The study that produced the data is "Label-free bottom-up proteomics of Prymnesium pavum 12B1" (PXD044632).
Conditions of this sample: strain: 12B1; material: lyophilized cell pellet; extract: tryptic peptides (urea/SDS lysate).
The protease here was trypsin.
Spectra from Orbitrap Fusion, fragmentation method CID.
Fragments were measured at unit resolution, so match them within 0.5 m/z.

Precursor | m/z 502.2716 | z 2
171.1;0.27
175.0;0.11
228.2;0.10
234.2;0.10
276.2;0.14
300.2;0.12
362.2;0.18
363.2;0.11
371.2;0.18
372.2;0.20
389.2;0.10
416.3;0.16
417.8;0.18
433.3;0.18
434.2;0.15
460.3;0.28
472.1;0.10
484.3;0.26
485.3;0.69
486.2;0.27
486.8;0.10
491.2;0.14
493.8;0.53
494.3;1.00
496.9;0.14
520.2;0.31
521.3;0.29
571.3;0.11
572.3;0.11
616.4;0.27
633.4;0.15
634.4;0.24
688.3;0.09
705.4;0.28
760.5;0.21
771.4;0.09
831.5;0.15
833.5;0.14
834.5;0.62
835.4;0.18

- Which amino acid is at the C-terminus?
  K = lysine.

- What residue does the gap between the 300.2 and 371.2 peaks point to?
  Difference 71.0, in line with alanine (A) (residue mass 71.0).

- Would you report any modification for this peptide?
  No, none to report.

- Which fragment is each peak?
  234.2 y2 +SK, 362.2 y4 +GA, 433.3 y5 +A, 520.2 y6 +S, 633.4 y7 +L, 833.5 y9 +EA, 171.1 b2 +AV, 300.2 b3 +E, 371.2 b4 +A, 484.3 b5 +L, 571.3 b6 +S, 416.3 y5-NH3, 616.4 y7-NH3, 493.8 p-H2O^2

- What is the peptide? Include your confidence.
  AVEALSAGASK (prob. 99%)

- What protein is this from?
  Protein kinase domain-containing protein (AB1Y20_006293, A0AB34J465), residues 291 to 301.